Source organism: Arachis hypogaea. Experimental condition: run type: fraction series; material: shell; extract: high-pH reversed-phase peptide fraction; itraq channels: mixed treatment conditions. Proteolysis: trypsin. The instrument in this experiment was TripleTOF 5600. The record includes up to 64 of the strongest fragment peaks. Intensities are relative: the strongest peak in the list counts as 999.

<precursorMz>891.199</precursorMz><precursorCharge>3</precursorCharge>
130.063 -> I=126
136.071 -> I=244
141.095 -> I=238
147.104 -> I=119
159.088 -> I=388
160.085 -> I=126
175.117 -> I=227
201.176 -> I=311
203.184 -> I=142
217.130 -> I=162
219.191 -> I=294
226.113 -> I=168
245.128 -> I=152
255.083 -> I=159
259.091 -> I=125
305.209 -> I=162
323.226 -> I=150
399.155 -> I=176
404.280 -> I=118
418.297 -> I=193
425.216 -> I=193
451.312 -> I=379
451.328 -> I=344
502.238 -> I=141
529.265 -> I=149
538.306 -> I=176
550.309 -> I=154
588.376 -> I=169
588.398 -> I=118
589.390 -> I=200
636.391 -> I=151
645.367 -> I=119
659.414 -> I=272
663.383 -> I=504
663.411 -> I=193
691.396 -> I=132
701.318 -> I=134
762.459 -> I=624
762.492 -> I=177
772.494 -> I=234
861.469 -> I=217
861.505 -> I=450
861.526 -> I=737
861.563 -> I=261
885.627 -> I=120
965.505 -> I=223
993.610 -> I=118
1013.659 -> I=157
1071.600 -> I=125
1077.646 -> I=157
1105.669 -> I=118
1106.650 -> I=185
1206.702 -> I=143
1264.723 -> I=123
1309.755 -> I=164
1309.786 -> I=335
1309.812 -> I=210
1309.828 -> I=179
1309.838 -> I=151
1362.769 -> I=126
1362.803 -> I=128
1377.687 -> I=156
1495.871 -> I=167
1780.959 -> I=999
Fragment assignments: [(451.312, "y1 +K[iTRAQ8plex]"), (588.376, "y2 +H"), (659.414, "y3 +A"), (772.494, "y4 +L"), (1013.659, "y6 +QI"), (1309.786, "y9 +PQA"), (663.383, "b4"), (762.459, "b5 +V"), (861.526, "b6 +V"), (1362.769, "b10"), (645.367, "b4-18"), (425.216, "internal PQAQ")]
Sequence: [iTRAQ8plex]-GMGLVVPFWAPQAQILAHK[iTRAQ8plex]
Probability: 99%
Mods: an iTRAQ 8-plex tag on the N-terminus and an iTRAQ 8-plex tag on K19 | Calculated mass: 2670.5293 Da | Share of listed intensity explained: 27% | Backbone bonds with an ion: 9 of 18